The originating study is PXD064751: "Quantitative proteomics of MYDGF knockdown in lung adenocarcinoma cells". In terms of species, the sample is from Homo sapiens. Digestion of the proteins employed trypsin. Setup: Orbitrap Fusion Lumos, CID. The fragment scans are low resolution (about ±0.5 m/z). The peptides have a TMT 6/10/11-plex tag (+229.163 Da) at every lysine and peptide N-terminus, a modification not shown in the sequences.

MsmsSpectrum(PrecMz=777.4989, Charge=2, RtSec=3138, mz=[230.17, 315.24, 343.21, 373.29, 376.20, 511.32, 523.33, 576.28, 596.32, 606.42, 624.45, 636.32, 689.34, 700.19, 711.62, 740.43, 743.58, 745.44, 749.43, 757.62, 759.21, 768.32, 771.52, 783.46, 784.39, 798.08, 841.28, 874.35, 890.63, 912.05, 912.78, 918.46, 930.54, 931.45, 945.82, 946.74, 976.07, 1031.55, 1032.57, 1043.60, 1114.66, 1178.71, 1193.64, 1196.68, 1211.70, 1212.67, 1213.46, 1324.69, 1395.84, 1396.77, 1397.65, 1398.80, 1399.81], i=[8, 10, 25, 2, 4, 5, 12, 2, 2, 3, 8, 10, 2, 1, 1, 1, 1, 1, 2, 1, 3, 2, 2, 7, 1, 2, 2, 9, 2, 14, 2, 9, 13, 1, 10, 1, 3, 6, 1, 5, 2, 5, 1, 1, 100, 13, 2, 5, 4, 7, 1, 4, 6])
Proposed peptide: LPAIFFLFK (prob. 50%) / LPALFFLFK (prob. 50%)
I/L variants: identical fragment masses.
Peak annotations under the best match: y1 376.20, y2 523.33, y3 636.32, y4 783.46, y5 930.54, y6 1043.60, y8 1211.70, b1 343.21, b3 511.32, b4 624.45, b5 771.52, b6 918.46, b7 1031.55, b8 1178.71, a1 315.24, a6 890.63, y4 iso1 784.39, y5 iso1 931.45, b7 iso1 1032.57, y8 iso1 1212.67